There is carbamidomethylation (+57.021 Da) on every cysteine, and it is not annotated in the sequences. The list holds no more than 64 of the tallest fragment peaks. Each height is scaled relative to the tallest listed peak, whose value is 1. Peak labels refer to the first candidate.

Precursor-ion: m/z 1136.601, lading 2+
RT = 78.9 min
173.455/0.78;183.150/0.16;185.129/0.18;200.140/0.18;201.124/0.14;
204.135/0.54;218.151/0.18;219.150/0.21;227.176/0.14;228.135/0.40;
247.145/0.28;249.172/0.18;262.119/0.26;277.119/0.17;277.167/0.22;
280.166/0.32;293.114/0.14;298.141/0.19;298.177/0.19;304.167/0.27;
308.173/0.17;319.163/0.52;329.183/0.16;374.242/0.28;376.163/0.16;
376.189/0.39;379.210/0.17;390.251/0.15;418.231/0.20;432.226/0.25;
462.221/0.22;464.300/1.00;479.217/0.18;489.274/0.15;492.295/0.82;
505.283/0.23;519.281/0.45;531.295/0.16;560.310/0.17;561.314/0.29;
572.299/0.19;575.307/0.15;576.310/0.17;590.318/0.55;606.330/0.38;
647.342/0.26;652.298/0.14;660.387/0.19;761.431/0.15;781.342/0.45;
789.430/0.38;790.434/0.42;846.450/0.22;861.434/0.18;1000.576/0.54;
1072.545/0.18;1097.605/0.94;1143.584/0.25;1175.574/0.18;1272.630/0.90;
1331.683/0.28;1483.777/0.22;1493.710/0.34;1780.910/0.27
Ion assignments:
- 464.300: a5
- 1272.630: b13
- 492.295: b5
- 590.318: y6
- 204.135: y2
- 1000.576: y10
- 319.163: y3
- 519.281: y5
- 790.434: y8
- 789.430: b8
- 280.166: int. PIS-H2O
- 1780.910: y18
- 1143.584: b12
- 846.450: b9
- 1483.777: y15
- 418.231: y4
- 572.299: b12(2+)
- 298.177: int. PIS
- 660.387: b7
- 298.141: int. PAE
- 1072.545: b11
- 185.129: b2
- 308.173: int. LGH
- 761.431: a8
Sequence: AILGHPAEGPEAEPISIATVDGK
How sure: almost certain
Calculated mass: 2271.1747 Da; Share of listed intensity explained: 47%; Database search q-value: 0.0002

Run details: The sample under study is from Fusobacterium nucleatum subsp. nucleatum ATCC 23726. Sample conditions: strain: ATCC 23726; material: cells; genome: NZ_CP028109.1. Protein digestion was performed with trypsin. Instrument: Orbitrap Fusion (fragmentation by HCD).